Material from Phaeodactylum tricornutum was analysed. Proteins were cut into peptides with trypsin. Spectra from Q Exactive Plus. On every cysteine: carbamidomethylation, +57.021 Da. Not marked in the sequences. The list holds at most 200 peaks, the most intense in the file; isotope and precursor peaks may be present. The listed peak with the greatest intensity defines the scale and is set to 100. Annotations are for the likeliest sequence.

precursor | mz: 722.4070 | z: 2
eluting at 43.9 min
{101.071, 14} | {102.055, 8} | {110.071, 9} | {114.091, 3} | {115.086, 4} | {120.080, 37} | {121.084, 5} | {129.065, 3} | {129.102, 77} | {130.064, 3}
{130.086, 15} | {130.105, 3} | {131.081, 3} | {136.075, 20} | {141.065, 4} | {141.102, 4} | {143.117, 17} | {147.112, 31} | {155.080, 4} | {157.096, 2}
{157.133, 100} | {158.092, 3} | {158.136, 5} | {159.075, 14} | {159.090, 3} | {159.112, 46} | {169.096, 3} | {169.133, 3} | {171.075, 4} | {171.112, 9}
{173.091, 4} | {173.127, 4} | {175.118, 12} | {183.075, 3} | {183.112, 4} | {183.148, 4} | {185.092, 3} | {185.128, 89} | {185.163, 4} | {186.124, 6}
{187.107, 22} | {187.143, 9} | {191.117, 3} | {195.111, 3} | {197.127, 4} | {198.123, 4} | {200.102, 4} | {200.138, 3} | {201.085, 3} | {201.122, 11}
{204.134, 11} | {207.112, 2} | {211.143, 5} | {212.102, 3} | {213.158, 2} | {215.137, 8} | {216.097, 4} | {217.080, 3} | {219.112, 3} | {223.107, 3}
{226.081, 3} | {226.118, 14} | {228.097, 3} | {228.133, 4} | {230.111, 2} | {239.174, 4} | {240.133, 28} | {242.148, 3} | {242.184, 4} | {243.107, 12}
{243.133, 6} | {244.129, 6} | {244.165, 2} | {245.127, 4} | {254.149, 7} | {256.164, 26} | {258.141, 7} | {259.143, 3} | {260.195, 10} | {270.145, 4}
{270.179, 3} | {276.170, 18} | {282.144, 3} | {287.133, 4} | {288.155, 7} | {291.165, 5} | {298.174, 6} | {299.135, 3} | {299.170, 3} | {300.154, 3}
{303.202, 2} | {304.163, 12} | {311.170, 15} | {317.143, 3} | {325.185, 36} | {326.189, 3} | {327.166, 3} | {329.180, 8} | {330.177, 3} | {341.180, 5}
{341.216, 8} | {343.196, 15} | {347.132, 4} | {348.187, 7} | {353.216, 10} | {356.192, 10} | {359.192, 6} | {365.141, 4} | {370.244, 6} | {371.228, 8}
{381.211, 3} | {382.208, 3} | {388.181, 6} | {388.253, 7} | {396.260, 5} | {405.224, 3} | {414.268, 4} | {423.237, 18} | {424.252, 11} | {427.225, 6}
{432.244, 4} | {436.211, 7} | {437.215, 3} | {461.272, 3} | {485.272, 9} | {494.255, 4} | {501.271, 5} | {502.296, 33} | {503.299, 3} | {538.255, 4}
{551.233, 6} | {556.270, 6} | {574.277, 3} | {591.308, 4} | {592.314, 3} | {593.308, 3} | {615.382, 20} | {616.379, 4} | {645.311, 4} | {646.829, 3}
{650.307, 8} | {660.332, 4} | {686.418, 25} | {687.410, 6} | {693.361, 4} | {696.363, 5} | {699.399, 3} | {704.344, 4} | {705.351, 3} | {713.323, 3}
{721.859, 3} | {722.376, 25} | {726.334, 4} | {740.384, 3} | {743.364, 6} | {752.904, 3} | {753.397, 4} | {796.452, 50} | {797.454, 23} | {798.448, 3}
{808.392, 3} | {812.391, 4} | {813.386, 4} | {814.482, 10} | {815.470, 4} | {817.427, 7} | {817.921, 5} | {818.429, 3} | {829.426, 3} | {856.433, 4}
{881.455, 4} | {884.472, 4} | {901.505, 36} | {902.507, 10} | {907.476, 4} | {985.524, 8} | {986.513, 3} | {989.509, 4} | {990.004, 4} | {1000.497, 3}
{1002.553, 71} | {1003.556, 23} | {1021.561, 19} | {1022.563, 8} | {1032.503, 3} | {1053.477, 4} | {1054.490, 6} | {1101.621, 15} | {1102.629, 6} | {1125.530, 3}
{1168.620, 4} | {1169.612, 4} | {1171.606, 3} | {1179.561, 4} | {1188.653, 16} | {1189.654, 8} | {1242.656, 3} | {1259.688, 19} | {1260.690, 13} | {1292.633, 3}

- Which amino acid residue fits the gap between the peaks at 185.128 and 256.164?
  The spacing comes out at 71.036. That corresponds to alanine (A), residue mass 71.037.

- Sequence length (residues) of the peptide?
  Residues: 14.

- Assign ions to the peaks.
  147.112 is y1 | 260.195 is y2 | 388.253 is y3 | 502.296 is y4 | 615.382 is y5 | 686.418 is y6 | 901.505 is y8 | 1002.553 is y9 | 1101.621 is y10 | 1188.653 is y11 | 1259.688 is y12 | 185.128 is b2 | 256.164 is b3 | 343.196 is b4 | 129.102 is y1-H2O | 130.086 is y1-NH3 | 242.184 is y2-H2O | 370.244 is y3-H2O | 371.228 is y3-NH3 | 485.272 is y4-NH3 | 884.472 is y8-NH3 | 985.524 is y9-NH3 | 1242.656 is y12-NH3 | 325.185 is b4-H2O | 424.252 is b5-H2O | 740.384 is b8-H2O | 157.133 is a2 | 131.081 is internal-AS-CO | 141.065 is internal-AS-H2O | 159.075 is internal-AS | 159.112 is internal-SV-CO | 169.096 is internal-SV-H2O | 173.127 is internal-VT-CO | 183.112 is internal-VT-H2O | 187.107 is internal-SV | 200.102 is internal-QA | 200.138 is internal-LN-CO | 201.122 is internal-VT | 216.097 is internal-SQ | 228.133 is internal-LN | 242.148 is internal-QI | 243.107 is internal-NQ | 270.145 is internal-SVT-H2O | 287.133 is internal-SQA | 288.155 is internal-SVT | 299.135 is internal-TSQ-H2O | 299.170 is internal-ALN | 317.143 is internal-TSQ | 356.192 is internal-LNQ | 359.192 is internal-ASVT | 388.181 is internal-TSQA | 427.225 is internal-QALN | 101.071 is immonium Q | 130.105 is y1-H2O M+1 | 158.136 is a2 M+1 | 326.189 is b4-H2O M+1 | 503.299 is y4 M+1 | 902.507 is y8 M+1 | 1003.556 is y9 M+1 | 1102.629 is y10 M+1 | 1189.654 is y11 M+1 | 1260.690 is y12 M+1

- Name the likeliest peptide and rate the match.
  * AIASVTSQALNQIK - 90%

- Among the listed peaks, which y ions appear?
  y1, y2, y3, y4, y5, y6, y8, y9, y10, y11 and y12.